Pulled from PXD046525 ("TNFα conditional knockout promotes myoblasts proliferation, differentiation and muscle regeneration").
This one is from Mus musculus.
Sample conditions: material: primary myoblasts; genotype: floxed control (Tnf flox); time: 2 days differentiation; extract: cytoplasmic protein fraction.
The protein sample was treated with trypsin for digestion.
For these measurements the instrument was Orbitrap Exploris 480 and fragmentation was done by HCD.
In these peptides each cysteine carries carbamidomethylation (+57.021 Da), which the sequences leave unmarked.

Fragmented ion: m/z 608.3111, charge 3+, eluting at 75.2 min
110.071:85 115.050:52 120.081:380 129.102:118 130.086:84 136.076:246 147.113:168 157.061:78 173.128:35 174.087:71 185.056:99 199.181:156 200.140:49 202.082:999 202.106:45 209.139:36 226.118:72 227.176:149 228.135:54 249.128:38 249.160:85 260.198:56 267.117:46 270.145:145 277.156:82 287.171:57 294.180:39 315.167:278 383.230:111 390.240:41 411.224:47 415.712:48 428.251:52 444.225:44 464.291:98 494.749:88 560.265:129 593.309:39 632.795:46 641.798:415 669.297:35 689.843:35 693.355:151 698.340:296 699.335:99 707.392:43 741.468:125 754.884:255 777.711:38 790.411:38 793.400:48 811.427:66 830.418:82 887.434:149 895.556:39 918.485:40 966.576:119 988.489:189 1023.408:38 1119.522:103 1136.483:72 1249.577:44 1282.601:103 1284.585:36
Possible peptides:
  SNILIYMTGHGGN(+0.98)GFLK 95%
Monoisotopic mass: 1821.9084 Da
Precursor error: +1.7 ppm
Bonds covered: 12 of 16
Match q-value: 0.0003
From protein: GPI-anchor transamidase (Pigk, Q9CXY9)
Protein positions: 155-171
Organism: Mus musculus
Precursor neutral mass: 1821.911 Da
Assignments:
b2	202.082
y12(2+)	641.798
imm(F)	120.081
y13(2+)	698.340
b3	315.167
y14(2+)	754.884
imm(Y)	136.076
y10	988.489
y1	147.113
internal-IL-CO	199.181
y7	693.355
y9	887.434
internal-IL	227.176
y11(2+)	560.265
y1-H2O	129.102
y12	1282.601
y11	1119.522
b2-NH3	185.056
y4	464.291
y10(2+)	494.749
internal-IY-CO	249.160
imm(H)	110.071
y1-NH3	130.086
y8	830.418
internal-IY	277.156
a2	174.087
y15(2+)	811.427
a3	287.171
y2	260.198
internal-NI	228.135
internal-GG	115.050
b4	428.251
internal-NI-CO	200.140
y8(2+)	415.712
b4-NH3	411.224
y12-H2O(2+)	632.795
y9(2+)	444.225
y3-NH3	390.240
b8-H2O	918.485